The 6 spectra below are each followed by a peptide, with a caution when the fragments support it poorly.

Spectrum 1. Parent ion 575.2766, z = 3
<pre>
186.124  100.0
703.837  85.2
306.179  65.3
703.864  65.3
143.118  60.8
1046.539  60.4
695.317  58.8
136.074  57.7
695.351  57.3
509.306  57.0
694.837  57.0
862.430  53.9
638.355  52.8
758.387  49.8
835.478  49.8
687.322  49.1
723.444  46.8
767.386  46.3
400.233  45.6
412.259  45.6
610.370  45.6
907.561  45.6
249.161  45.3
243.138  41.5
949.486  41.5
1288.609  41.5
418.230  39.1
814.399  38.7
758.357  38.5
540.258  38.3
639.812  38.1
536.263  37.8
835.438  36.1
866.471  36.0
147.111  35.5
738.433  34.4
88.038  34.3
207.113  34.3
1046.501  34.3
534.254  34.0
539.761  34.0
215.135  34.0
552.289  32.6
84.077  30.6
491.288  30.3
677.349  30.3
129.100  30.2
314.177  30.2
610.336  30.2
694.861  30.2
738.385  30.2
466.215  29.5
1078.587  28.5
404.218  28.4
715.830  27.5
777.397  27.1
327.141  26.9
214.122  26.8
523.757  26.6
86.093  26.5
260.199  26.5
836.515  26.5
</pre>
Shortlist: unassigned
Observed mass: 1722.808 Da

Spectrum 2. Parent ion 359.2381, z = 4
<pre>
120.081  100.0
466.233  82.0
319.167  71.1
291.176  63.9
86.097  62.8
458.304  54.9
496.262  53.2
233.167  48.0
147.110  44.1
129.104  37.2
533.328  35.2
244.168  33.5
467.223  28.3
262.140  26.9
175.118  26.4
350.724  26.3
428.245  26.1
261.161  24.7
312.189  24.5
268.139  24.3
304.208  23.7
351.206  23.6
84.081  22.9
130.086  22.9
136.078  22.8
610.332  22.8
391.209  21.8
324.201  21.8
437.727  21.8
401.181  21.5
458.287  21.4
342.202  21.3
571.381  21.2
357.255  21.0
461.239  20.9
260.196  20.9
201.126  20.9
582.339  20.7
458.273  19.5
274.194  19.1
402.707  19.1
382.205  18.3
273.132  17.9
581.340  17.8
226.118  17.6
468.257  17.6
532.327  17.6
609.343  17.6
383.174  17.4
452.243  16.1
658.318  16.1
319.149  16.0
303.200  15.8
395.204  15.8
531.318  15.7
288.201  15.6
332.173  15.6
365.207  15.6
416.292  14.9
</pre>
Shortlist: not identified
Observed mass: 1432.923 Da

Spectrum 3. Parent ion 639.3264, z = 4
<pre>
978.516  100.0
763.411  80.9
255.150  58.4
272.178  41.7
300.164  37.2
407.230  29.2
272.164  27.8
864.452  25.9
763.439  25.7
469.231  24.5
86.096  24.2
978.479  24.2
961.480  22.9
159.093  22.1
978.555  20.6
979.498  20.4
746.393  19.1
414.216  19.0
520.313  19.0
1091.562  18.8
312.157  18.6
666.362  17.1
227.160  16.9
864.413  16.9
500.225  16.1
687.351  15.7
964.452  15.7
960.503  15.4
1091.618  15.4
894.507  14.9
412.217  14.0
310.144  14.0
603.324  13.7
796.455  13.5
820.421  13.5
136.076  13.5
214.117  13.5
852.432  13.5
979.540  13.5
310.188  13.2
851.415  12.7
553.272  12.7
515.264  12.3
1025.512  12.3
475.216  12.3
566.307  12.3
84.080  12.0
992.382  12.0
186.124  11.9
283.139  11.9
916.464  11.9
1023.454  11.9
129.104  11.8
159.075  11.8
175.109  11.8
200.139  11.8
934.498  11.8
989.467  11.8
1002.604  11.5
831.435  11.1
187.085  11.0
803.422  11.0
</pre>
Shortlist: unassigned
Observed mass: 2553.276 Da

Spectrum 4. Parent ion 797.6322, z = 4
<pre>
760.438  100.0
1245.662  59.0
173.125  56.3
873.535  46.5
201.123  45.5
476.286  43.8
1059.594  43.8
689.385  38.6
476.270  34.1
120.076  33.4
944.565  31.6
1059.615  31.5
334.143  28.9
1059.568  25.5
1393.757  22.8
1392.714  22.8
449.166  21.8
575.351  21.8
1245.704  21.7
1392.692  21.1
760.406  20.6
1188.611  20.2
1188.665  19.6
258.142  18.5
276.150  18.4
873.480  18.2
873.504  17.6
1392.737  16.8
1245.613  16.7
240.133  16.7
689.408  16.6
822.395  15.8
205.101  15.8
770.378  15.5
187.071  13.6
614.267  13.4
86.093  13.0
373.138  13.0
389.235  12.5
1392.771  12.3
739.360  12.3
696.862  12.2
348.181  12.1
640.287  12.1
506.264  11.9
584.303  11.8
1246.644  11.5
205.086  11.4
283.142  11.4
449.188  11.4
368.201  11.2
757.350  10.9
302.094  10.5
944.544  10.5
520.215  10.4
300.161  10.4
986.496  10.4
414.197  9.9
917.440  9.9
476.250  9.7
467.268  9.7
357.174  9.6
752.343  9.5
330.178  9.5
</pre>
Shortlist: not identified
Observed mass: 3186.500 Da

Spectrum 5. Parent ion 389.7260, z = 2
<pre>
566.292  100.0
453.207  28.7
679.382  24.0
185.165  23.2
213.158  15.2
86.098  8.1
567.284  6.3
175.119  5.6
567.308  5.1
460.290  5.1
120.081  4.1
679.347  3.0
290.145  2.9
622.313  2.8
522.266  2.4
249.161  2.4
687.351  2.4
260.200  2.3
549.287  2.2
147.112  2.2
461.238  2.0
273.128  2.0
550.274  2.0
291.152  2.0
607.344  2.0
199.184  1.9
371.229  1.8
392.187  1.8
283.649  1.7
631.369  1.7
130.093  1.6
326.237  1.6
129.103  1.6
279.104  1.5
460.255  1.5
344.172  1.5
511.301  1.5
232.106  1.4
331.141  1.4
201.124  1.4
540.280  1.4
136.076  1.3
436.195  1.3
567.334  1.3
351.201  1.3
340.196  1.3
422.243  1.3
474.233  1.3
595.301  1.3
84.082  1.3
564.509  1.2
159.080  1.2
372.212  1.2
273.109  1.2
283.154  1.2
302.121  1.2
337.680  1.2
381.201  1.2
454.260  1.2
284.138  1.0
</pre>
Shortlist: no reliable match
Observed mass: 777.437 Da

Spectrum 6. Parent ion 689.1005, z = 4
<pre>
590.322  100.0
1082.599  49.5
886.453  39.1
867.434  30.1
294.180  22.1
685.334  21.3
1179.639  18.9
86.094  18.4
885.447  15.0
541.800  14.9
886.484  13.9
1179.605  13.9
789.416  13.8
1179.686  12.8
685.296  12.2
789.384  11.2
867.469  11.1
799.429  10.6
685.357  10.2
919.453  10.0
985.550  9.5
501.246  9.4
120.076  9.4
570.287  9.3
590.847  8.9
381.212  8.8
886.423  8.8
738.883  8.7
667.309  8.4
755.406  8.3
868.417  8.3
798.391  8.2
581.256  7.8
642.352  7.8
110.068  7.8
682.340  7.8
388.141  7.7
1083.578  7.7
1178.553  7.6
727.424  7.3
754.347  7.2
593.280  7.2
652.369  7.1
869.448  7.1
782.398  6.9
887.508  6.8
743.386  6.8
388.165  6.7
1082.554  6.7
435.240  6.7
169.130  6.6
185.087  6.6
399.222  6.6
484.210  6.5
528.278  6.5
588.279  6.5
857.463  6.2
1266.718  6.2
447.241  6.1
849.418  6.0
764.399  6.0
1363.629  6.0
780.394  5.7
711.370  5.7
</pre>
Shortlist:
  YTLNNWLATVTLGQAGMHATYYHK: medium
Observed mass: 2752.373 Da
Peak identities: 447.241 is y3; 581.256 is y10-NH3(2+); 588.279 is b5-H2O; 593.280 is y4-NH3; 780.394 is y14-H2O(2+); 782.398 is y6; 789.384 is y14(2+); 919.453 is y7; 1178.553 is y10; 1179.605 is y21-H2O(2+); 1363.629 is y12

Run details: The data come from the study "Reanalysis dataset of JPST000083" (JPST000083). The sample material stems from Homo sapiens. Digestion protease: trypsin. Recorded on TripleTOF 5600.